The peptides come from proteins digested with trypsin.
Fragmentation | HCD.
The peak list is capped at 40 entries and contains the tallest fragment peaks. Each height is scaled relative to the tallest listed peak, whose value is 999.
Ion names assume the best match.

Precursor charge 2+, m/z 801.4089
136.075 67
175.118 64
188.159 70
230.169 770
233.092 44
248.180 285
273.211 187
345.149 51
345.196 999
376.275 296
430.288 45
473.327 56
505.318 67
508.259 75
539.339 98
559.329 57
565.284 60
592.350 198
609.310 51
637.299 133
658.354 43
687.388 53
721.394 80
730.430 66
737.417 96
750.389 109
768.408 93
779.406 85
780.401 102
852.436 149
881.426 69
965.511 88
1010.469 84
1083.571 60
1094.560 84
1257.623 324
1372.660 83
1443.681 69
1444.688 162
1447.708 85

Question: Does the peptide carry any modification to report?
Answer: Yes. Modification(s): a TMT 6/10/11-plex tag on the N-terminus, deamidation on N1 and a TMT 6/10/11-plex tag on K9.

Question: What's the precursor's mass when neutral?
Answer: Using (m/z − 1.00728) × 2, the mass is 1600.803 Da.

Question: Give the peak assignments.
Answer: 136.075 [imm(Y)] | 230.169 [whole tag] | 345.196 [b1] | 376.275 [y1] | 505.318 [y2] | 508.259 [b2] | 592.350 [y3] | 609.310 [a3] | 637.299 [b3] | 721.394 [y4] | 750.389 [b4] | 852.436 [y5] | 881.426 [b5] | 965.511 [y6] | 1010.469 [b6] | 1094.560 [y7] | 1257.623 [y8]

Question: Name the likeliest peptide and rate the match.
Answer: [+229.1629]-N[+0.9840]YELMESEK[+229.1629] - almost certain